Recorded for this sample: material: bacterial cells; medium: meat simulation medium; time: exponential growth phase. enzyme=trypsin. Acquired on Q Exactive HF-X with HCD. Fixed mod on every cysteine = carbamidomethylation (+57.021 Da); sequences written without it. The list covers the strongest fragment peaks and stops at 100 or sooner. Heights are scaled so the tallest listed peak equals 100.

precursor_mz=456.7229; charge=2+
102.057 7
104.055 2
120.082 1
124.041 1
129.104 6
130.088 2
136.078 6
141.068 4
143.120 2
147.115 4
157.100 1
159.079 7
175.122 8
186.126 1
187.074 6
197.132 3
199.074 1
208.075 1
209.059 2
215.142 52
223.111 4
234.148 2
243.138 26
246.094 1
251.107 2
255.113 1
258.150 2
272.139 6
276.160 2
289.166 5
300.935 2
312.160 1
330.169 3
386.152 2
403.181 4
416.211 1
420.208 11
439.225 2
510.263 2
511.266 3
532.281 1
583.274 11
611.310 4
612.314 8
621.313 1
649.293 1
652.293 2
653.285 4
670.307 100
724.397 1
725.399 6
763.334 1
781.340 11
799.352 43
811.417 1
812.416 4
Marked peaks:
y1 +R 175.12
y2 +N 289.17
y3 +M 420.21
y4 +Y 583.27
y5 +S 670.31
y6 +E 799.35
b2 +IE 243.14
b3 +S 330.17
y2-NH3 272.14
y3-NH3 403.18
y5-H2O 652.29
y5-NH3 653.29
y6-H2O 781.34
b3-H2O 312.16
a2 215.14
internal-SY-CO 223.11
internal-MN 246.09
internal-SY 251.11
immonium E 102.06
immonium M 104.06
immonium Y 136.08
Shortlist:
#1 IESYMNR 99%
Modified residues: none | Elemental formula: C38H61N11O13S | Share of listed intensity explained: 77% | Protein match: Uncharacterized protein (CKN69_07430, A0A2R7ZQK5)